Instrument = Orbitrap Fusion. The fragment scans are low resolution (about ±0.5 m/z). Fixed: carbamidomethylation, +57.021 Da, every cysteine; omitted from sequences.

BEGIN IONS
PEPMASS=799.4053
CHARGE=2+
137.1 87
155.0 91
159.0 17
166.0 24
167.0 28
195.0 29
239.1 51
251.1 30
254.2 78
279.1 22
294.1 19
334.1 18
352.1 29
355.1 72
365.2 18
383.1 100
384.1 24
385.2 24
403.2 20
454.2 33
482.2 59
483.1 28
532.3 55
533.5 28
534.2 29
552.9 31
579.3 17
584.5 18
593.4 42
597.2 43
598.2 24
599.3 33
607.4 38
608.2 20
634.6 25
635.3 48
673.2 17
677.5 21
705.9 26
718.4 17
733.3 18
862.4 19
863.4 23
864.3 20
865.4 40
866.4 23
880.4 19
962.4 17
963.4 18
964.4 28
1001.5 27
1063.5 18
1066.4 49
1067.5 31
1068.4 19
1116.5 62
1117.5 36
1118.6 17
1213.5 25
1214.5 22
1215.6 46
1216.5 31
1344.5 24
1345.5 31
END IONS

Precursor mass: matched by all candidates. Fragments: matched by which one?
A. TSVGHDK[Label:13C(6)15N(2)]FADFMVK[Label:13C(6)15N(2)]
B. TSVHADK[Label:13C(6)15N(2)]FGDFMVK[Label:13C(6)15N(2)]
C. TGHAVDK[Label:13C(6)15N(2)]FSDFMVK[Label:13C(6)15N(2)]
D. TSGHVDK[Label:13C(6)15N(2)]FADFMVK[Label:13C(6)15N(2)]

D

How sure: 0.99
Ions assigned: 137.1 = y1-H2O, 155.0 = y1, 254.2 = y2, 355.1 = a4, 365.2 = b4-H2O, 383.1 = b4, 384.1 = b4 isotope, 385.2 = y3, 454.2 = a5, 482.2 = b5, 532.3 = y4, 579.3 = b6-H2O, 597.2 = b6, 607.4 = b11²⁺, 718.4 = y6, 733.3 = b7, 862.4 = b8-H2O, 863.4 = b8-NH3, 865.4 = y7, 866.4 = y7 isotope, 880.4 = b8, 1001.5 = y8, 1066.4 = b10, 1067.5 = b10 isotope, 1116.5 = y9, 1117.5 = y9 isotope, 1213.5 = b11, 1214.5 = b11 isotope, 1215.6 = y10, 1216.5 = y10 isotope, 1344.5 = b12